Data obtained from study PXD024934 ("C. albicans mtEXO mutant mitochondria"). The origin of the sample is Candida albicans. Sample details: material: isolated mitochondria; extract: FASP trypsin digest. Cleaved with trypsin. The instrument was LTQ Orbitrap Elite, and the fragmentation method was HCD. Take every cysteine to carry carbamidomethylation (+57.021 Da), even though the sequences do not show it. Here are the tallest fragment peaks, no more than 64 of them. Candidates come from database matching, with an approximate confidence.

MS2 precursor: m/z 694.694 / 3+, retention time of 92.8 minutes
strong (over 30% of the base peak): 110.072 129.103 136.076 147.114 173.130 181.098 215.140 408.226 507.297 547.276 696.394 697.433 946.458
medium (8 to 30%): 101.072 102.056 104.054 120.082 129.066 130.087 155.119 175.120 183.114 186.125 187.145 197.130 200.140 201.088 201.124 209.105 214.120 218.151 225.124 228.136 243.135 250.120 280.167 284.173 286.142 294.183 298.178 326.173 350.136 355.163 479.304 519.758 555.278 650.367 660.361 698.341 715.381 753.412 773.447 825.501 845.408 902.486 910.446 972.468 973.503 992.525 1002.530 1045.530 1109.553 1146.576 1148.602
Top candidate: KLAHAEMEQAAELLAEEAK (firm)
Modifications: none
Chemical formula: C89H148N24O31S
Theoretical neutral mass: 2081.0463 Da
Share of listed intensity explained: 30%
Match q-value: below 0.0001
Protein match: Mitochondrial thiamine pyrophosphate carrier 1 (CAALFM_C209510CA, Q59YC3)
Protein positions: 279-297
Species: Candida albicans
Measured neutral mass: 2081.060 Da
Order not fixed by the main ion series: K1-E6, M7-E8, A15-E17
Peak labels: {"imm. Q": 101.072, "imm. E": 102.056, "imm. M": 104.054, "imm. H": 110.072, "y1-H2O": 129.103, "y1-NH3": 130.087, "y1": 147.114, "y2-H2O": 200.140, "y2-NH3": 201.124, "y2": 218.151, "b9^2": 519.758, "y5": 547.276, "b10^2": 555.278, "b6": 650.367, "y6": 660.361, "y7": 773.447, "y8": 902.486, "b8": 910.446, "b10": 1109.553}
Likely co-fragmented peptide: ELTVTFTDAYTK, charge 2, m/z 694.85; its peaks: b2 243.135, y6 698.341, y7 845.408, y8 946.458, y9 1045.530, y10 1146.576